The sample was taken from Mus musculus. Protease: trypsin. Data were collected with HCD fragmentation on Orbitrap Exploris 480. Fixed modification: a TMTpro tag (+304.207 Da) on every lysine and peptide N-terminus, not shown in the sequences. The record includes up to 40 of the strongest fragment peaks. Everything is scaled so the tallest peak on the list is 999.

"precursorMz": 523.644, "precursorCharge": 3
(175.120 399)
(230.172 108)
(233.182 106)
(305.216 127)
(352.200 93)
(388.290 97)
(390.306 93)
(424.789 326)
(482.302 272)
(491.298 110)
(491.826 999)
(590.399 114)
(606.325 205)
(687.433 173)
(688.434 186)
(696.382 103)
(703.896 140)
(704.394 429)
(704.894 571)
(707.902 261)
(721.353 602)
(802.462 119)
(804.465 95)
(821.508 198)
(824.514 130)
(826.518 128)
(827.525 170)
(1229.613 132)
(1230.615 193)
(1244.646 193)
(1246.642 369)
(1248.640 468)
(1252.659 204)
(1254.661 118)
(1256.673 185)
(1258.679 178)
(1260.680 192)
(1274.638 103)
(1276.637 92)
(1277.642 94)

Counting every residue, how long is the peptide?
Residue count: 7.

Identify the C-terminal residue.
Arginine (R)

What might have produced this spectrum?
WDDLQKR - highly likely, 95%

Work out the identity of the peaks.
175.120	y1
424.789	y4++
482.302	y5++
491.298	b1
606.325	b2
721.353	b3
590.399	y2-NH3
305.216	cleaved tag

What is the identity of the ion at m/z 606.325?
The ion at m/z 606.325 is b2, corresponding to the first 2 residues (WD), charge 1+.